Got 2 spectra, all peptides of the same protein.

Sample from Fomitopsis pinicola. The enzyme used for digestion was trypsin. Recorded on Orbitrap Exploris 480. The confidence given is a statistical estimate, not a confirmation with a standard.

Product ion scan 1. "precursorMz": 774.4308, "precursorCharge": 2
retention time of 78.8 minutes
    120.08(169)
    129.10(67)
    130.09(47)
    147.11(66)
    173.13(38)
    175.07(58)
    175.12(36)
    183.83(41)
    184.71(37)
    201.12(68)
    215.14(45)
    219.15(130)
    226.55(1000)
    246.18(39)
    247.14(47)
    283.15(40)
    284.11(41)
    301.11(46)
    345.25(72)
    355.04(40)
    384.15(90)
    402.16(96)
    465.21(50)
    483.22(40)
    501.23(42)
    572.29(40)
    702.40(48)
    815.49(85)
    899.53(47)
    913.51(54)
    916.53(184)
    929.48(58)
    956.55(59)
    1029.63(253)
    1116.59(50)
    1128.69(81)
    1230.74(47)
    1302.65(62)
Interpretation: SSGSTVLTLDELVVK
Assignment confidence: very strong, 99%
Peak identities:
| m/z | ion |
|---|---|
| 129.10 | y1-H2O |
| 130.09 | y1-NH3 |
| 147.11 | y1 |
| 175.07 | b2 |
| 246.18 | y2 |
| 301.11 | b4-H2O |
| 345.25 | y3 |
| 402.16 | b5-H2O |
| 501.23 | b6-H2O |
| 702.40 | y6 |
| 815.49 | y7 |
| 916.53 | y8 |
| 1029.63 | y9 |
| 1128.69 | y10 |

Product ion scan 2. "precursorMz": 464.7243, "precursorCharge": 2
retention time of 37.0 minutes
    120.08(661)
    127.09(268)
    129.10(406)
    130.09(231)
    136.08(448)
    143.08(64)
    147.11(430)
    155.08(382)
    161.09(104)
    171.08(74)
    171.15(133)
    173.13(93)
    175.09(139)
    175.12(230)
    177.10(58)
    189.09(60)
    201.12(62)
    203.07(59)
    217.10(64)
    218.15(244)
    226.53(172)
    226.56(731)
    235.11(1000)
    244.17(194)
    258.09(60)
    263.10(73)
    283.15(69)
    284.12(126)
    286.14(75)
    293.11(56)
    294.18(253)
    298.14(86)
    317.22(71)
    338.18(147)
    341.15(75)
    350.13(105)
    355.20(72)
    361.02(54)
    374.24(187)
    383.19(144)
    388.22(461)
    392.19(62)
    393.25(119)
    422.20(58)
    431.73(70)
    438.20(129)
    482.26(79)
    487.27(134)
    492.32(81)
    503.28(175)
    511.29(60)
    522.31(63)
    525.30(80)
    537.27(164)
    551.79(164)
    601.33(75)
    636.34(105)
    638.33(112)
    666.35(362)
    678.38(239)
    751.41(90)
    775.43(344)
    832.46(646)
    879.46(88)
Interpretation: DFYEGVAK
Assignment confidence: very strong, 99%
Peak identities:
| m/z | ion |
|---|---|
| 120.08 | F immonium |
| 129.10 | y1-H2O |
| 130.09 | y1-NH3 |
| 136.08 | Y immonium |
| 147.11 | y1 |
| 201.12 | y2-NH3 |
| 218.15 | y2 |
| 235.11 | a2 |
| 263.10 | b2 |
| 286.14 | int. EGV |
| 317.22 | y3 |
| 350.13 | int. YEG |
| 374.24 | y4 |
| 503.28 | y5 |
| 666.35 | y6 |

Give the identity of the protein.
3-hydroxyisobutyryl-CoA hydrolase (FOMPIDRAFT_126076, S8FBQ0, Fomitopsis schrenkii).

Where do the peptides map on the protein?
DFYEGVAK (326-333), SSGSTVLTLDELVVK (412-426).

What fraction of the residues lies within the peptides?
23 out of 466 residues (5%).